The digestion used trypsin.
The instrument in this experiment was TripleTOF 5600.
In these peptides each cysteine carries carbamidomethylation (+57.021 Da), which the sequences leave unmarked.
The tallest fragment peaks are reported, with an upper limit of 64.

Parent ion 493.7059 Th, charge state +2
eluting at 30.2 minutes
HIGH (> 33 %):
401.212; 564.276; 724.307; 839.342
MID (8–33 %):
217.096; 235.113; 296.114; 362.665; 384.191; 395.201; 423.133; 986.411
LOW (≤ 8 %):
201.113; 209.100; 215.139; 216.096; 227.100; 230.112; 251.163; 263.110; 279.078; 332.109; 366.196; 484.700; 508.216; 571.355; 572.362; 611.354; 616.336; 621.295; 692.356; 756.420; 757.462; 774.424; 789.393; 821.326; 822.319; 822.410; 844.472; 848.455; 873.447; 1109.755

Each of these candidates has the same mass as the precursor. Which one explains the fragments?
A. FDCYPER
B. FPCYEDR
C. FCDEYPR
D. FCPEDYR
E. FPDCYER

A, namely FDCYPER. Match counts for b and y ions: 6 for A, 1 for B, 3 for C, 1 for D and 1 for E.

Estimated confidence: 98%
Peak labels: 724.307 y5 | 401.212 y3 | 839.342 y6 | 564.276 y4 | 423.133 b3 | 362.665 y5^2+ | 384.191 y3-NH3 | 484.700 precursor-H2O^2+ | 822.319 y6-NH3 | 821.326 y6-H2O